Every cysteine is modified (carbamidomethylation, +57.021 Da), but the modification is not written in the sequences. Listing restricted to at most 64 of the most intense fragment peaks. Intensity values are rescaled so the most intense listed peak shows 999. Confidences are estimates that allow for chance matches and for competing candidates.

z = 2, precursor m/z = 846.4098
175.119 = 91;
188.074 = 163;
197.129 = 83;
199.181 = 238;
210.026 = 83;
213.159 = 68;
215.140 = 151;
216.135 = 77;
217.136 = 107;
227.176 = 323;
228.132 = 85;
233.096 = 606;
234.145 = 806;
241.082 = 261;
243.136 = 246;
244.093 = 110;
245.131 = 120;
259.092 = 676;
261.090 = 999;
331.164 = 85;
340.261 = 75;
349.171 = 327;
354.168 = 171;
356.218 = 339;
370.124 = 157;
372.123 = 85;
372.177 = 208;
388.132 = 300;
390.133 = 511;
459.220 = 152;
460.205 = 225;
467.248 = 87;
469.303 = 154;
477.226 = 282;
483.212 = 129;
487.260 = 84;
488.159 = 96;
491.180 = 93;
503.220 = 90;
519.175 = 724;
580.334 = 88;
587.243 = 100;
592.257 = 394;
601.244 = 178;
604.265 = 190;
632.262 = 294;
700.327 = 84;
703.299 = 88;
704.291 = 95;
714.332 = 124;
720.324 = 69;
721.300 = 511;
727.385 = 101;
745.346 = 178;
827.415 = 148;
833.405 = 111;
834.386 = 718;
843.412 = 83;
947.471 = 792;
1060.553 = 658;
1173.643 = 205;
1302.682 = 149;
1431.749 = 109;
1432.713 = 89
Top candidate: MEEEILLLEDQN(deam)SK
How sure: very high
Modified residues: deamidation on N12
Monoisotopic mass: 1690.7971 Da
Matched intensity: 83%
Backbone bonds with an ion: 11 of 13
Source protein: Myosin-10 (MYH10, P35580)
Species: Homo sapiens
Precursor neutral mass: 1690.805 Da
Stretches of unproven order: M1-E2, S13-K14
Fragment matches: [(199.181, "int(IL-CO)"), (215.140, "int(EI-CO)"), (216.135, "y2-H2O"), (227.176, "int(IL)"), (233.096, "a2"), (234.145, "y2"), (241.082, "int(EE-H2O)"), (243.136, "int(EI)"), (244.093, "int(DQ)"), (259.092, "int(EE)"), (261.090, "b2"), (331.164, "y3-H2O"), (340.261, "int(ILL)"), (349.171, "y3"), (354.168, "int(EEI-H2O)"), (356.218, "int(EIL)"), (370.124, "int(EEE-H2O)"), (372.123, "b3-H2O"), (372.177, "int(EEI)"), (388.132, "int(EEE)"), (390.133, "b3"), (459.220, "y4-H2O"), (460.205, "y4-NH3"), (469.303, "int(EILL)"), (477.226, "y4"), (488.159, "int(EDQN(deam))"), (491.180, "a4"), (519.175, "b4"), (592.257, "y5"), (604.265, "a5"), (632.262, "b5"), (703.299, "y6-H2O"), (721.300, "y6"), (745.346, "b6"), (834.386, "y7"), (947.471, "y8"), (1060.553, "y9"), (1173.643, "y10"), (1302.682, "y11")]

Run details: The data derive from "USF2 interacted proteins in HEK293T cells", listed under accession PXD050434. The sample derives from Homo sapiens. Conditions of this sample: strain: HEK293T; material: cells; genotype: overexpression of GFP-USF2; treatment: GFP-Trap pull-down (bait GFP-USF2); extract: GFP-Trap eluate. The protease used was trypsin. Which instrument and fragmentation? Orbitrap Exploris 240 and HCD.